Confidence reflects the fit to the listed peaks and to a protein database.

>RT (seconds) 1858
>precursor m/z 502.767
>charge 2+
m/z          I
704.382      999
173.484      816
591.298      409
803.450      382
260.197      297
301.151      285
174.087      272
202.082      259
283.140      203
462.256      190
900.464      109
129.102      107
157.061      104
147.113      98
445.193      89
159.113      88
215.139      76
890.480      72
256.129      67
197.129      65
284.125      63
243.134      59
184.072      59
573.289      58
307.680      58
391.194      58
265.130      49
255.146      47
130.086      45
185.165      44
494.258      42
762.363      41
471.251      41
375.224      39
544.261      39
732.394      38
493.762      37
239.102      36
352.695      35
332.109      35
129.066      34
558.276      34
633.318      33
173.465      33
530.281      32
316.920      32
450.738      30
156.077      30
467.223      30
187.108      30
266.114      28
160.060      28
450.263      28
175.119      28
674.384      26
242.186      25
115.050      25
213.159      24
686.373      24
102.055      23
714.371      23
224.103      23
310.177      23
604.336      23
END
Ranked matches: {"NSVIESDLK": 0.99}
Modified residues: none; Molecular formula: C42H73N11O17; Monoisotopic mass: 1003.5186 Da; Share of listed intensity explained: 68%; Bond coverage: 8 of 8; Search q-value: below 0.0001; Precursor neutral mass: 1003.519 Da; Residues the ladder does not order: none
Ions assigned:
  704.382 y6+
  591.298 y5+
  803.450 y7+
  260.197 y2+
  301.151 b3+
  174.087 a2+
  202.082 b2+
  283.140 b3-H2O+
  462.256 y4+
  129.102 y1-H2O+
  147.113 y1+
  445.193 internal IESD
  159.113 internal SV-CO
  215.139 internal IE-CO
  890.480 y8+
  284.125 b3-NH3+
  243.134 internal IE
  184.072 b2-H2O+
  573.289 y5-H2O+
  130.086 y1-NH3+
  185.165 internal VI-CO
  494.258 precursor-NH3++
  375.224 y3+
  493.762 precursor-H2O++
  352.695 y6++
  332.109 internal ESD
  187.108 internal SV
  242.186 y2-H2O+
  213.159 internal VI
  686.373 y6-H2O+
  102.055 immonium E

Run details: Source organism: Sus scrofa. Conditions of this sample: material: vocal fold; treatment: native (not decellularized). Protein cleavage by trypsin. Source instrument: Orbitrap Fusion.